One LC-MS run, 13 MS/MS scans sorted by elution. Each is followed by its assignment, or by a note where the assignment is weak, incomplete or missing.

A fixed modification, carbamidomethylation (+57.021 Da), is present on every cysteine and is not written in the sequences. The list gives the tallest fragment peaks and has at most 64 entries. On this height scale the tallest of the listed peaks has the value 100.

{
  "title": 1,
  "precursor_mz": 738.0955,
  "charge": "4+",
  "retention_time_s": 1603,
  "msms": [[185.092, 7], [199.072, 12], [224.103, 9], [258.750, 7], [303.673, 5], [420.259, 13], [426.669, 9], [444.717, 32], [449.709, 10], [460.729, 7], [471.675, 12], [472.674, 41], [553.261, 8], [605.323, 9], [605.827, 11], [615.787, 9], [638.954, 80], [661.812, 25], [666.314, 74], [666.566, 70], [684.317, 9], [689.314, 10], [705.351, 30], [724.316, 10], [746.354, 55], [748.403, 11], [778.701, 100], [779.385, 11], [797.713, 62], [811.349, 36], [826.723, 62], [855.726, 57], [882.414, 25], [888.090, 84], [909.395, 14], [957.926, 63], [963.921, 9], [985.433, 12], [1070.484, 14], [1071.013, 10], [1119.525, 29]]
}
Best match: ESAPSSGPPPKPPVSSGSGSSSSSSSCSSRK, probability 0.90
Theoretical neutral mass: 2948.3418 Da
Observed mass: 2948.353 Da
Annotation: 449.709 = y8^2 | 985.433 = y9 | 724.316 = y15^2 | 811.349 = y17^2 | 909.395 = y19^2 | 957.926 = y20^2 | 638.954 = y20^3 | 1070.484 = y22^2 | 746.354 = y23^3 | 778.701 = y24^3 | 797.713 = y25^3 | 826.723 = y26^3 | 855.726 = y27^3 | 888.090 = y28^3 | 666.314 = y28^4 | 199.072 = b2-H2O | 185.092 = internal PS | 420.259 = internal PPPK | 666.566 = y28^4 iso1

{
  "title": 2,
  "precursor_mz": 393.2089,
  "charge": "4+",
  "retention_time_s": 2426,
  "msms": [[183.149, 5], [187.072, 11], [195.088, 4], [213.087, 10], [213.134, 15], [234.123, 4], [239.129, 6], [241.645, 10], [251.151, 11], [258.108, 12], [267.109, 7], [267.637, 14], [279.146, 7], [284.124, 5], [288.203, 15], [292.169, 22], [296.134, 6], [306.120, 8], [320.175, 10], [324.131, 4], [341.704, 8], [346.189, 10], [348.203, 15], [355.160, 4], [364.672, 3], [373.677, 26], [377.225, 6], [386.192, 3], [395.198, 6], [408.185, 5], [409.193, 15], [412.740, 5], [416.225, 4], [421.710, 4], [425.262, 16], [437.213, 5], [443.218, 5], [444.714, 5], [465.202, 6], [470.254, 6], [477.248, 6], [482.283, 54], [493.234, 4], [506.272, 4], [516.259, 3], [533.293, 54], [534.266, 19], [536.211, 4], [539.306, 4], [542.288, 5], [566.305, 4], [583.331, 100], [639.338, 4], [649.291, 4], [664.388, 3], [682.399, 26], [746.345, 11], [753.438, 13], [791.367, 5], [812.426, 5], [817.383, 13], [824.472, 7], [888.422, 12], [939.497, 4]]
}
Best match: PIHQ(deam)GPDAAVTGHIR, probability 0.99
Theoretical neutral mass: 1568.8059 Da
Observed mass: 1568.806 Da
Annotation: 288.203 = y2 | 425.262 = y3 | 213.134 = y3^2 | 482.283 = y4 | 241.645 = y4^2 | 583.331 = y5 | 292.169 = y5^2 | 682.399 = y6 | 341.704 = y6^2 | 753.438 = y7 | 377.225 = y7^2 | 824.472 = y8 | 412.740 = y8^2 | 939.497 = y9 | 470.254 = y9^2 | 346.189 = y10^3 | 348.203 = b3 | 477.248 = b4 | 239.129 = b4^2 | 534.266 = b5 | 267.637 = b5^2 | 746.345 = b7 | 373.677 = b7^2 | 817.383 = b8 | 409.193 = b8^2 | 888.422 = b9 | 444.714 = b9^2 | 566.305 = y5-NH3 | 664.388 = y6-H2O | 516.259 = b5-H2O | 364.672 = b7-H2O^2 | 183.149 = a2 | 506.272 = a5 | 187.072 = internal Q(deam)G | 195.088 = internal GH | 213.087 = internal PD | 251.151 = internal IH | 258.108 = internal DAA | 267.109 = internal HQ(deam) | 284.124 = internal Q(deam)GP | 296.134 = internal TGH | 324.131 = internal HQ(deam)G | 355.160 = internal PDAA | 437.213 = internal IHQ(deam)G

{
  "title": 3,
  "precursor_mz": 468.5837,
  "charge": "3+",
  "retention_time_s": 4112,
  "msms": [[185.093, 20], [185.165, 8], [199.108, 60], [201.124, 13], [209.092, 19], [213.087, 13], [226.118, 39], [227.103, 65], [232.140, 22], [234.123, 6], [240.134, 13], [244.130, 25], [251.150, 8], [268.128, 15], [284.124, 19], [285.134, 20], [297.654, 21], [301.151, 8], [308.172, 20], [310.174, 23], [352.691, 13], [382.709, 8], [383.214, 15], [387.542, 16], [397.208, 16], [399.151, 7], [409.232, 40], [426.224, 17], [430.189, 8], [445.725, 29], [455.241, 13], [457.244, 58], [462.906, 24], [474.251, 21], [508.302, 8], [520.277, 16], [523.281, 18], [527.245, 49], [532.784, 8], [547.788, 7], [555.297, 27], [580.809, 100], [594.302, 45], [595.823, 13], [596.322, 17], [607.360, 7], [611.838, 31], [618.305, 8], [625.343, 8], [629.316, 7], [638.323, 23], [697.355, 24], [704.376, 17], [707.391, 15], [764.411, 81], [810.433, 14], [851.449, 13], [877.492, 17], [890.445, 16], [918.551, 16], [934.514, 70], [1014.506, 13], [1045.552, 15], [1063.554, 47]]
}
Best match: KDPQ(deam)GLGLHFYK, probability 0.99
Theoretical neutral mass: 1402.7245 Da
Observed mass: 1402.729 Da
Annotation: 310.174 = y2 | 457.244 = y3 | 594.302 = y4 | 297.654 = y4^2 | 707.391 = y5 | 764.411 = y6 | 382.709 = y6^2 | 877.492 = y7 | 934.514 = y8 | 1063.554 = y9 | 580.809 = y10^2 | 387.542 = y10^3 | 638.323 = y11^2 | 244.130 = b2 | 527.245 = b5 | 697.355 = b7 | 810.433 = b8 | 474.251 = b9^2 | 547.788 = b10^2 | 629.316 = b11^2 | 226.118 = b2-H2O | 227.103 = b2-NH3 | 397.208 = b8-NH3^2 | 462.906 = parent-NH3^3 | 185.093 = internal DP-CO | 213.087 = internal DP | 251.150 = internal LH | 284.124 = internal PQ(deam)G | 285.134 = internal HF | 308.172 = internal GLH | 399.151 = internal DPQ(deam)G | 455.241 = internal GLHF

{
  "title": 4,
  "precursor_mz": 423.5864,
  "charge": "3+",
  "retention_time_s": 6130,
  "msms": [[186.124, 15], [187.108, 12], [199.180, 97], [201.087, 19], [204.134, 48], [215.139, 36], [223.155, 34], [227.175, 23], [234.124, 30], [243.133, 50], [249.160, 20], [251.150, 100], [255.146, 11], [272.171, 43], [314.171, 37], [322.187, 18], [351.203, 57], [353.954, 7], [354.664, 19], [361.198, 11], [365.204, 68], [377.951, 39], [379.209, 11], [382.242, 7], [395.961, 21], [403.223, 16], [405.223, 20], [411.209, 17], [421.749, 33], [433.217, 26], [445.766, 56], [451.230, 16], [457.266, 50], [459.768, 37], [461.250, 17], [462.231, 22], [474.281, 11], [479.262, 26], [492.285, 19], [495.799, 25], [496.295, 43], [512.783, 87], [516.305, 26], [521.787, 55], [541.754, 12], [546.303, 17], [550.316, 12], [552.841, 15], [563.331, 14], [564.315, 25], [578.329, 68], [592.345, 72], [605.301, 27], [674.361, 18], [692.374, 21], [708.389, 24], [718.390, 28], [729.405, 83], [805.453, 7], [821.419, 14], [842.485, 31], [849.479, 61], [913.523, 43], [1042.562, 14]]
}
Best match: ILQ(deam)ALHLQFGK, probability 0.99
Theoretical neutral mass: 1267.7289 Da
Observed mass: 1267.737 Da
Annotation: 204.134 = y2 | 351.203 = y3 | 479.262 = y4 | 592.345 = y5 | 729.405 = y6 | 365.204 = y6^2 | 842.485 = y7 | 421.749 = y7^2 | 913.523 = y8 | 457.266 = y8^2 | 1042.562 = y9 | 521.787 = y9^2 | 578.329 = y10^2 | 227.175 = b2 | 459.768 = b8^2 | 186.124 = y2-H2O | 187.108 = y2-NH3 | 461.250 = y4-H2O | 462.231 = y4-NH3 | 199.180 = a2 | 201.087 = internal Q(deam)A | 215.139 = internal LQ(deam)-CO | 223.155 = internal LH-CO | 243.133 = internal LQ(deam) | 251.150 = internal LH | 314.171 = internal LQ(deam)A | 322.187 = internal ALH | 379.209 = internal HLQ | 451.230 = internal Q(deam)ALH

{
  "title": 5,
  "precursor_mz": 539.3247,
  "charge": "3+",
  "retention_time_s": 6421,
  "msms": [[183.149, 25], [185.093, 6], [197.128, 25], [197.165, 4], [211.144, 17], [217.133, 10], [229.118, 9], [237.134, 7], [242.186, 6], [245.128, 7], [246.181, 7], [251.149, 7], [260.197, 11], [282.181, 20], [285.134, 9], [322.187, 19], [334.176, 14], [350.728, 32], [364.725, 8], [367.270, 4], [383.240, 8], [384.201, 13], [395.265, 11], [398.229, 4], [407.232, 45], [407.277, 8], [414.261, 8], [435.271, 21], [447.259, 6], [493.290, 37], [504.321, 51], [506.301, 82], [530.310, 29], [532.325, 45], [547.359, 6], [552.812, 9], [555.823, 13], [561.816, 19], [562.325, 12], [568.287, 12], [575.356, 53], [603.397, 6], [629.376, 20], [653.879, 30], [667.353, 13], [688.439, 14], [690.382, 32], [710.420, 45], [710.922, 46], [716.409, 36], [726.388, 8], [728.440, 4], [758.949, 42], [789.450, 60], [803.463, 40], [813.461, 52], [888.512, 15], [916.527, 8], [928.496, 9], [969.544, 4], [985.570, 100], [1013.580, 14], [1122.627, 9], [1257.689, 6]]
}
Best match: VPLALHPVVGQ(deam)PFLK, probability 0.99
Theoretical neutral mass: 1614.9497 Da
Observed mass: 1614.952 Da
Annotation: 260.197 = y2 | 504.321 = y4 | 690.382 = y6 | 789.450 = y7 | 888.512 = y8 | 985.570 = y9 | 493.290 = y9^2 | 1122.627 = y10 | 561.816 = y10^2 | 653.879 = y12^2 | 710.420 = y13^2 | 758.949 = y14^2 | 506.301 = y14^3 | 197.128 = b2 | 728.440 = b7 | 364.725 = b7^2 | 414.261 = b8^2 | 242.186 = y2-H2O | 282.181 = internal PLA | 322.187 = internal ALH | 395.265 = internal PLAL | 435.271 = internal LALH | 532.325 = internal PLALH | 629.376 = internal PLALHP | 710.922 = y13^2 iso1

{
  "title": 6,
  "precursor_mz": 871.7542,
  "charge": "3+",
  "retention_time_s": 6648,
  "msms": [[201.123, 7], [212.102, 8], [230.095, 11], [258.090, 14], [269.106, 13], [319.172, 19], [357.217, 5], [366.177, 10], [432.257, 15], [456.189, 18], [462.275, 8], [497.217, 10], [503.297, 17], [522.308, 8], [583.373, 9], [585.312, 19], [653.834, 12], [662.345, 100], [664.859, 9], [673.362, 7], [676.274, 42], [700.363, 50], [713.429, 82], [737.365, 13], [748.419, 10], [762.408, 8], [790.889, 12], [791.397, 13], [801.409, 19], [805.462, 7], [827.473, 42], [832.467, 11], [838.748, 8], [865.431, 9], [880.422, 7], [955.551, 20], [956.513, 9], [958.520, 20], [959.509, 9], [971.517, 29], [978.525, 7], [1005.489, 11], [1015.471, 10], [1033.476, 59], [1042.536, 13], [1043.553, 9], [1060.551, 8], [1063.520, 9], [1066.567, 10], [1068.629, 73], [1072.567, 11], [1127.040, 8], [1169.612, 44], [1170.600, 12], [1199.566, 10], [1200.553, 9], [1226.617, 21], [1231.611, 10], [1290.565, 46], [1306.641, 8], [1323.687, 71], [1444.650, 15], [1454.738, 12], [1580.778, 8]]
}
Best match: KFFVTSCYPCPGPNMNPIALGSR, probability 0.99
Theoretical neutral mass: 2612.2338 Da
Observed mass: 2612.241 Da
Annotation: 319.172 = y3 | 432.257 = y4 | 503.297 = y5 | 713.429 = y7 | 357.217 = y7^2 | 827.473 = y8 | 958.520 = y9 | 1072.567 = y10 | 1169.612 = y11 | 585.312 = y11^2 | 1226.617 = y12 | 1323.687 = y13 | 662.345 = y13^2 | 1580.778 = y15 | 790.889 = y15^2 | 522.308 = b4 | 1033.476 = b8 | 1290.565 = b10 | 1444.650 = b12 | 1306.641 = y13-NH3 | 653.834 = y13-NH3^2 | 1015.471 = b8-H2O | 1005.489 = a8 | 201.123 = internal VT | 212.102 = internal PN | 230.095 = internal PC-CO | 258.090 = internal PC | 366.177 = internal PGPN | 497.217 = internal PGPNM | 791.397 = y15^2 iso1

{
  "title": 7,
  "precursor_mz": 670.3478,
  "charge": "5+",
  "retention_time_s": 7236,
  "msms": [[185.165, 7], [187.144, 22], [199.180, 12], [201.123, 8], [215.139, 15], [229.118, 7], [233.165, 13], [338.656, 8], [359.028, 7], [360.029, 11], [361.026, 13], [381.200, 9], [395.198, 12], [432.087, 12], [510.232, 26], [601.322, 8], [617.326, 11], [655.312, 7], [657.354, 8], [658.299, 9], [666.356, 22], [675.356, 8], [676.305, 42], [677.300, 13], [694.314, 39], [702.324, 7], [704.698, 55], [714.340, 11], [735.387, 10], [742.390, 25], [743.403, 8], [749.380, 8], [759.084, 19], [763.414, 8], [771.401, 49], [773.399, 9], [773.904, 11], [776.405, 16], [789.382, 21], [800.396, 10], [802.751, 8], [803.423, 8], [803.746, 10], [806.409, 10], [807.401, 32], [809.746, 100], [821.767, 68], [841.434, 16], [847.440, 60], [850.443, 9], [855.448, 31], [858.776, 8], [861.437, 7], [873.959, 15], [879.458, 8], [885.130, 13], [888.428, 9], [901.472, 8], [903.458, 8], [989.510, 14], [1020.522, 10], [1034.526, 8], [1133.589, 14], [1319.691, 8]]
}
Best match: HAVSDPSILDSLDLN(deam)EDEREVLINNINRR, probability 0.25; else HAVSDPSILDSLDLNEDEREVLINNINRR as its M+1 isotope, probability 0.20; else HAVSDPSILDSLDLNEDEREVLINN(deam)INRR, probability 0.05
Observed mass: 3346.703 Da
Annotation, assuming the first: 395.198 = b4 | 510.232 = b5 | 694.314 = b7 | 807.401 = b8 | 676.305 = b7-H2O | 338.656 = b7-H2O^2 | 789.382 = b8-H2O

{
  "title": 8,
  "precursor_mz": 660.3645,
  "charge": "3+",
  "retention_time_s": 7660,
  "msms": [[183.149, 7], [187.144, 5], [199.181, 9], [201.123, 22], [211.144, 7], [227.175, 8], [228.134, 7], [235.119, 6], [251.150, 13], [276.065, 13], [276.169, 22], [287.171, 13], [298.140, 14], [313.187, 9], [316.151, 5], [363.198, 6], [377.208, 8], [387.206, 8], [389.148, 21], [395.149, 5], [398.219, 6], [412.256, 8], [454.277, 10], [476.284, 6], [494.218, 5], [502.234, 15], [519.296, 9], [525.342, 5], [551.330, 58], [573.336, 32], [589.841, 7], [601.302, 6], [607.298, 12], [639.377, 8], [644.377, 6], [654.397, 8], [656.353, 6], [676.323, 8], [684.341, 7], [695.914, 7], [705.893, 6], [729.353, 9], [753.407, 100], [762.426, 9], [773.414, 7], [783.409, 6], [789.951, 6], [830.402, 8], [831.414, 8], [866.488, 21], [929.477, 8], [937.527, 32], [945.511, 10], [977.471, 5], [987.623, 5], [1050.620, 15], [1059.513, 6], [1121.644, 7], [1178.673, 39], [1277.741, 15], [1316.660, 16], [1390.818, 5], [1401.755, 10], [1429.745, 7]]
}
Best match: TVN(deam)CLLVGAIAIPHCVLK, probability 0.99
Theoretical neutral mass: 1978.0744 Da
Observed mass: 1978.072 Da
Annotation: 519.296 = y4 | 656.353 = y5 | 753.407 = y6 | 377.208 = y6^2 | 866.488 = y7 | 937.527 = y8 | 1050.620 = y9 | 1121.644 = y10 | 1178.673 = y11 | 589.841 = y11^2 | 1277.741 = y12 | 639.377 = y12^2 | 1390.818 = y13 | 695.914 = y13^2 | 201.123 = b2 | 316.151 = b3 | 929.477 = b9 | 298.140 = b3-H2O | 684.341 = b6-H2O | 783.409 = b7-H2O | 183.149 = internal IP-CO | 199.181 = internal LL-CO | 211.144 = internal IP | 227.175 = internal LL | 228.134 = internal VGA | 235.119 = internal PH | 276.065 = internal N(deam)C | 313.187 = internal GAIA | 387.206 = internal CLL | 389.148 = internal N(deam)CL | 395.149 = internal PHC | 494.218 = internal PHCV | 502.234 = internal N(deam)CLL | 607.298 = internal PHCVL

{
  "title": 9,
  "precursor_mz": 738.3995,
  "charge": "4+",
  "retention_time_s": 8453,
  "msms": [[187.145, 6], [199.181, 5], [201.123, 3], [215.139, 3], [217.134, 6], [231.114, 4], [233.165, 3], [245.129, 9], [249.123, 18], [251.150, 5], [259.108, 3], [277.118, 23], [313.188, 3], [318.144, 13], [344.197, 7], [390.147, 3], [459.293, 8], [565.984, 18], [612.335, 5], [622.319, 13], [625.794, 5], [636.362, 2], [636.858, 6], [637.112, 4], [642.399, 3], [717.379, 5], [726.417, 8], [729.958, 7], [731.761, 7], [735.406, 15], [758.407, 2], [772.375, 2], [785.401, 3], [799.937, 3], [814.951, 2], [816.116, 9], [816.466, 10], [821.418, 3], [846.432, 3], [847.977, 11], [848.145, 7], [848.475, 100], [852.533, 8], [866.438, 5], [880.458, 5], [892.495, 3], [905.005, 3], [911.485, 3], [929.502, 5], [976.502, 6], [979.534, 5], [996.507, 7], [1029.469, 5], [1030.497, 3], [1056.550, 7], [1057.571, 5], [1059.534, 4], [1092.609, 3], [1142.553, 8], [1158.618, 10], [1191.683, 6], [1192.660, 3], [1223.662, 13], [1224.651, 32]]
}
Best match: EFMPPGLQELIPFVKPAPIEQ(deam)EPSKK, probability 0.99
Theoretical neutral mass: 2949.5562 Da
Observed mass: 2949.569 Da
Annotation: 459.293 = y4 | 717.379 = y6 | 846.432 = y7 | 1056.550 = y9 | 1224.651 = y11 | 726.417 = y13^2 | 799.937 = y14^2 | 848.475 = y15^2 | 565.984 = y15^3 | 905.005 = y16^2 | 1223.662 = y22^2 | 816.116 = y22^3 | 277.118 = b2 | 772.375 = b7 | 1029.469 = b9 | 1142.553 = b10 | 259.108 = b2-H2O | 390.147 = b3-H2O | 249.123 = a2 | 217.134 = internal PF-CO | 245.129 = internal PF | 313.188 = internal PSK | 344.197 = internal PFV | 622.319 = internal PPGLQE

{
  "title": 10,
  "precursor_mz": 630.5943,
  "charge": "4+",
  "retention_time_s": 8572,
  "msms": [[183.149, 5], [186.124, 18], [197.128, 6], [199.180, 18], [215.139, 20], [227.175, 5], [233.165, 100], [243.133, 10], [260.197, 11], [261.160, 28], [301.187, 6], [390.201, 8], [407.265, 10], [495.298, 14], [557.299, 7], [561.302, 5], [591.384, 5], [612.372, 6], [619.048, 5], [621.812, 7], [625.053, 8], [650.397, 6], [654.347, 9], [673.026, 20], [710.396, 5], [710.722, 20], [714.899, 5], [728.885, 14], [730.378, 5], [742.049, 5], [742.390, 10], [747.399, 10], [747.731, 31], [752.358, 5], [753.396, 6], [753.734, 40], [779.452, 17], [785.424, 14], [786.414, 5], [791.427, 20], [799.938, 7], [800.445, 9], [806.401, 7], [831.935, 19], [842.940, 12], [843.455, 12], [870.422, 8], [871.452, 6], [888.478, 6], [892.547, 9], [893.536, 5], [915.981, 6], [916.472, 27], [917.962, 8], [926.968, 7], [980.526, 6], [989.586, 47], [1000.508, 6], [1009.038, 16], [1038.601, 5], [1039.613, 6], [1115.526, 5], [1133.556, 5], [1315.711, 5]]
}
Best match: FLEIGKFDLSQ(deam)NHPLGMAIFLK, probability 0.50; else FLEIGKFDLSQN(deam)HPLGMAIFLK, probability 0.45
Observed mass: 2518.348 Da
Annotation, assuming the first: 260.197 = y2 | 407.265 = y3 | 591.384 = y5 | 779.452 = y7 | 892.547 = y8 | 989.586 = y9 | 495.298 = y9^2 | 728.885 = y13^2 | 785.424 = y14^2 | 842.940 = y15^2 | 916.472 = y16^2 | 980.526 = y17^2 | 1009.038 = y18^2 | 673.026 = y18^3 | 710.722 = y19^3 | 753.734 = y20^3 | 791.427 = y21^3 | 261.160 = b2 | 390.201 = b3 | 1000.508 = b18^2 | 233.165 = a2 | 186.124 = internal GK | 215.139 = internal LE-CO | 243.133 = internal LE

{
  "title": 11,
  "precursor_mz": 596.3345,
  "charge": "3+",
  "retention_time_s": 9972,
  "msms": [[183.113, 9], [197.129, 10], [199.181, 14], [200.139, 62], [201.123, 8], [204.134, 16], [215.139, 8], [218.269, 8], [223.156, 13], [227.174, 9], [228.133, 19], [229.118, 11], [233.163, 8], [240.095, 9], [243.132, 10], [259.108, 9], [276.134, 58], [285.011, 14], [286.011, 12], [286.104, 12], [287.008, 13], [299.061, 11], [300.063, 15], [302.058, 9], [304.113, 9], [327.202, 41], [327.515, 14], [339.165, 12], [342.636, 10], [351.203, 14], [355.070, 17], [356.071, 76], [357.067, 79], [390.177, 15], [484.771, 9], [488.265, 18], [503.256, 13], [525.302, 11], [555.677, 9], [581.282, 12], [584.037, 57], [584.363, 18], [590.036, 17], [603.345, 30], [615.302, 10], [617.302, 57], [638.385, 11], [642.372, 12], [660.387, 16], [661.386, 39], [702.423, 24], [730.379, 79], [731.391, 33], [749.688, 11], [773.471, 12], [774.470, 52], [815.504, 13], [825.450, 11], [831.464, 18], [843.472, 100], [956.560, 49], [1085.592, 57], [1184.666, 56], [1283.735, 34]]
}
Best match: FQNIVVEILIEHFGK as its M+1 isotope, probability 0.90
Theoretical neutral mass: 1784.9825 Da
Observed mass: 1785.982 Da (M+1 peak)
Annotation: 204.134 = y2 | 351.203 = y3 | 488.265 = y4 | 617.302 = y5 | 843.472 = y7 | 956.560 = y8 | 1085.592 = y9 | 1184.666 = y10 | 1283.735 = y11 | 642.372 = y11^2 | 276.134 = b2 | 390.177 = b3 | 503.256 = b4 | 259.108 = b2-NH3 | 327.202 = internal NIV

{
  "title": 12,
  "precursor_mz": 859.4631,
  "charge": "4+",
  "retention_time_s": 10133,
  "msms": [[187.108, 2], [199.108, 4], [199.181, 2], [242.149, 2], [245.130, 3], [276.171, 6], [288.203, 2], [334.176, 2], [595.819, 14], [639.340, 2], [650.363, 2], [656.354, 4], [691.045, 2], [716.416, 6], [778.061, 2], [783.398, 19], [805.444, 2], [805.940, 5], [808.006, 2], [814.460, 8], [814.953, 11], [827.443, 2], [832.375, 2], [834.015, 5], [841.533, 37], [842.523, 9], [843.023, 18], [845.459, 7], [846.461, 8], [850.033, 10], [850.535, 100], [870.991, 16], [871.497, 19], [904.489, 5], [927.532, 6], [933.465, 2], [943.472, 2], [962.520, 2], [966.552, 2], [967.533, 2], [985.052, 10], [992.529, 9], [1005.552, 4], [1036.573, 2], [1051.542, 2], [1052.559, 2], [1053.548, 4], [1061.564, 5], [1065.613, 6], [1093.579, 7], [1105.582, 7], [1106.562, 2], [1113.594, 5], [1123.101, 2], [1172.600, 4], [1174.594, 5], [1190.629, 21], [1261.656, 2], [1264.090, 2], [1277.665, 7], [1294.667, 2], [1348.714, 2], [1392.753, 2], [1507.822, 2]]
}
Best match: SVFKPFIFVPHISQLLDTSSPTFELEDLVK as its M+1 isotope, probability 0.85
Theoretical neutral mass: 3432.8221 Da
Observed mass: 3433.823 Da (M+1 peak)
Annotation: 716.416 = y6 | 845.459 = y7 | 992.529 = y8 | 1093.579 = y9 | 1190.629 = y10 | 595.819 = y10^2 | 1277.665 = y11 | 639.340 = y11^2 | 187.108 = b2 | 334.176 = b3 | 966.552 = b8 | 1065.613 = b9 | 650.363 = b11^2 | 814.460 = b14^2 | 870.991 = b15^2 | 927.532 = b16^2 | 985.052 = b17^2 | 827.443 = y7-H2O | 805.444 = b14-H2O^2 | 805.940 = b14-NH3^2 | 1113.594 = b20-H2O^2 | 846.461 = y7 iso1 | 871.497 = b15^2 iso1

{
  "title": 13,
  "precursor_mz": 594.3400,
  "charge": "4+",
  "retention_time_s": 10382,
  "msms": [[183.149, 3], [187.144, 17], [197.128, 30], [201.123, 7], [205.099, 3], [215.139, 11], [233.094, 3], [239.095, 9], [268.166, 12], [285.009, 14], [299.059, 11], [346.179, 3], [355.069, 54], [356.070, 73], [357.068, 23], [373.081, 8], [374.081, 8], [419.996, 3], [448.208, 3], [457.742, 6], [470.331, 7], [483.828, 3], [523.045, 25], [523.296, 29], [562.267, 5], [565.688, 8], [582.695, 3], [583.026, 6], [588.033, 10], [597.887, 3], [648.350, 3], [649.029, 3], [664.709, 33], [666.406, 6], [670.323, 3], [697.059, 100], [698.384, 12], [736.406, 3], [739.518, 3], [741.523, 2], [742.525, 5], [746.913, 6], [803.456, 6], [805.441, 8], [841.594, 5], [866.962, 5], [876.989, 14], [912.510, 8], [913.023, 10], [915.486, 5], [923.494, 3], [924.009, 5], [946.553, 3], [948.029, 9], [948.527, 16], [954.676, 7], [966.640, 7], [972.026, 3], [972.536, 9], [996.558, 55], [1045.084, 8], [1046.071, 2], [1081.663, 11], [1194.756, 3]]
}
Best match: LTAPPAAFLCHLDN(deam)LLRPLLK, probability 0.99
Theoretical neutral mass: 2373.3243 Da
Observed mass: 2373.331 Da
Annotation: 187.144 = y3^2 | 470.331 = y4 | 739.518 = y6 | 746.913 = y12^2 | 803.456 = y13^2 | 876.989 = y14^2 | 912.510 = y15^2 | 948.029 = y16^2 | 996.558 = y17^2 | 664.709 = y17^3 | 1045.084 = y18^2 | 697.059 = y18^3 | 523.045 = y18^4 | 215.139 = b2 | 197.128 = b2-H2O | 268.166 = b3-H2O | 523.296 = y18^4 iso1 | 948.527 = y16^2 iso1

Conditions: Source organism: Homo sapiens. Sample conditions: run type: fraction series; material: cell lysate tryptic digest; method: 2D SCX-RP UHPLC-MS/MS, long gradients; fraction: SCX 500 mM salt step. Proteins were proteolysed with trypsin. MS2 fragmentation method: HCD.